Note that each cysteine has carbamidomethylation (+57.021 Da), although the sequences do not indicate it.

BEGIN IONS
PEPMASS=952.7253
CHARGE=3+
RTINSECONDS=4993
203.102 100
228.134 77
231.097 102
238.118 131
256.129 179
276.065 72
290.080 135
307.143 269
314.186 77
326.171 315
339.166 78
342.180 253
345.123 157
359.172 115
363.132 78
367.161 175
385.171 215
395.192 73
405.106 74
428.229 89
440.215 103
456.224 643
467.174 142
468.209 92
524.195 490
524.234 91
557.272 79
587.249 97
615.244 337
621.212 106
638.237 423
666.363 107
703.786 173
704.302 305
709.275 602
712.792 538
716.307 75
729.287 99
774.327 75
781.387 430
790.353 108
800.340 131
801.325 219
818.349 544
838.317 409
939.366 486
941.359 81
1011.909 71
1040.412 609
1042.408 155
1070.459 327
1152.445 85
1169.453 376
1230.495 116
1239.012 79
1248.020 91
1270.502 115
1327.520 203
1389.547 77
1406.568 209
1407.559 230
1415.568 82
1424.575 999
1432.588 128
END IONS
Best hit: TTCPPFNPLDCEPGTETTEANGCCK - very high
Mods: only the fixed ones
Molecular formula: C115H178N32O45S4
Theoretical neutral mass: 2855.1507 Da
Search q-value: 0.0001
Source protein: Uncharacterized protein (A0A671UBK6)
Species: Sparus aurata
Observed mass: 2855.154 Da
What each peak is: 203.102 is b2, 231.097 is internal-TE, 238.118 is internal-PGT-H2O, 256.129 is internal-PGT, 276.065 is internal-DC, 290.080 is internal-CE, 307.143 is y2, 326.171 is internal-PLD, 342.180 is internal-PPF, 345.123 is b3-H2O, 359.172 is internal-PFN, 363.132 is b3, 385.171 is internal-EPGT, 405.106 is internal-DCE, 440.215 is internal-NPLD, 456.224 is internal-PPFN, 467.174 is y3, 524.195 is y4, 615.244 is internal-PLDCE, 621.212 is y5-NH3, 638.237 is y5, 666.363 is internal-PPFNPL, 703.786 is y13-H2O²⁺, 704.302 is b6, 709.275 is y6, 712.792 is y13²⁺, 790.353 is a7, 800.340 is b7-H2O, 801.325 is b7-NH3, 818.349 is b7, 838.317 is y7, 939.366 is y8, 1040.412 is y9, 1169.453 is y10, 1239.012 is y22-NH3²⁺, 1270.502 is y11, 1327.520 is y12, 1406.568 is y13-H2O, 1407.559 is y13-NH3, 1415.568 is b12-NH3, 1424.575 is y13, 1432.588 is b12

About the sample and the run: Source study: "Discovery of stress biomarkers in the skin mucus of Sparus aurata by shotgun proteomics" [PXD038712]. Sample origin: Sparus aurata. Conditions of this sample: material: skin mucus; treatment: hypoxia. For digestion, trypsin was used. What were the spectra measured on? Q Exactive.